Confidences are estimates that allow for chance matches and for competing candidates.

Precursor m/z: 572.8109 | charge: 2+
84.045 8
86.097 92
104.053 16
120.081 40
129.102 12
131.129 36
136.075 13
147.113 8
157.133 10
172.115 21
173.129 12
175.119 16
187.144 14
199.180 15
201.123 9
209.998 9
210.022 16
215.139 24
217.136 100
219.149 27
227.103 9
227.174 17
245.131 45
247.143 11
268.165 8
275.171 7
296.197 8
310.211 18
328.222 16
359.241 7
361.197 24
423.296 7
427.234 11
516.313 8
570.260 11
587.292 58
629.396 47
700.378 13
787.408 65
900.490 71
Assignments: y1 +R = 175.119, y2 +W = 361.197, y4 +PE = 587.292, y5 +L = 700.378, y6 +S = 787.408, y7 +I = 900.490, b2 +MI = 245.131, y4-NH3 = 570.260, b4-H2O = 427.234, a2 = 217.136, int. IS-CO = 173.129, int. II-CO = 199.180, int. IS = 201.123, int. PE = 227.103, int. II = 227.174, imm(E-H2O) = 84.045, imm(L/I) = 86.097, imm(M) = 104.053
Possible peptides:
#1 MIISLPEWR (prob. 99%)
Molecular formula: C53H85N13O13S
Backbone bonds with an ion: 6 of 8
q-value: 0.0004
Protein match: DNA helicase (TGGT1_243920, A0A125YSK7)
Location: 222-230
Species: Toxoplasma gondii
Measured neutral mass: 1143.607 Da
Order taken from the database: M1-I2, P6-E7

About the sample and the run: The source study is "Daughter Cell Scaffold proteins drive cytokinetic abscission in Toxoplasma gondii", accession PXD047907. In terms of species, the sample is from Toxoplasma gondii GT1. The sample: material: tachyzoites. The proteins were cleaved with trypsin. Data were collected on Q Exactive.